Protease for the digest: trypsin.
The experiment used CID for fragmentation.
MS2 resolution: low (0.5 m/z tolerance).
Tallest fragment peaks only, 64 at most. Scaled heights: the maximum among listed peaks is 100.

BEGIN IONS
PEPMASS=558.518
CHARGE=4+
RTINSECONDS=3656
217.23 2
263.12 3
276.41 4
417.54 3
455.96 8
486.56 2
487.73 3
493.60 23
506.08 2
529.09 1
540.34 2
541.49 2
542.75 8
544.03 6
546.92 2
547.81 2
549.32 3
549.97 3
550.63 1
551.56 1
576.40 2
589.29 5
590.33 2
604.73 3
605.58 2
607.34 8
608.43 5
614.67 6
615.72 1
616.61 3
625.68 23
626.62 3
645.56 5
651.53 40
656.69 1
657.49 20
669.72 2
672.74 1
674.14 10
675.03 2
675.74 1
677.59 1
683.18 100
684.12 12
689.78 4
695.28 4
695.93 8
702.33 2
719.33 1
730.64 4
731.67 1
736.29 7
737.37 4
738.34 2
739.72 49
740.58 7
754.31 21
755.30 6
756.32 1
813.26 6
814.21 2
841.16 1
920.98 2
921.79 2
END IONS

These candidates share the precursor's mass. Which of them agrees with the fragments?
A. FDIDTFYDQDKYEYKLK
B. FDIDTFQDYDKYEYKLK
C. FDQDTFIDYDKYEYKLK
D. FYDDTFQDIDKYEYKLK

FDQDTFIDYDKYEYKLK, candidate C. Per candidate, the matched b and y ions number 13 for A, 16 for B, 24 for C and 9 for D.

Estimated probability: 99%
Marked peaks: 683.18 -> y10++, 739.72 -> y11++, 625.68 -> y9++, 493.60 -> y11+++, 754.31 -> b6+, 674.14 -> y10-H2O++ or y10-NH3++, 695.93 -> b16+++, 542.75 -> y12+++, 607.34 -> b5+, 736.29 -> b6-H2O+, 755.30 -> b6+ 13C, 544.03 -> y8++, 589.29 -> b5-H2O+, 263.12 -> b2+, 506.08 -> b4+, 590.33 -> b5-H2O+ 13C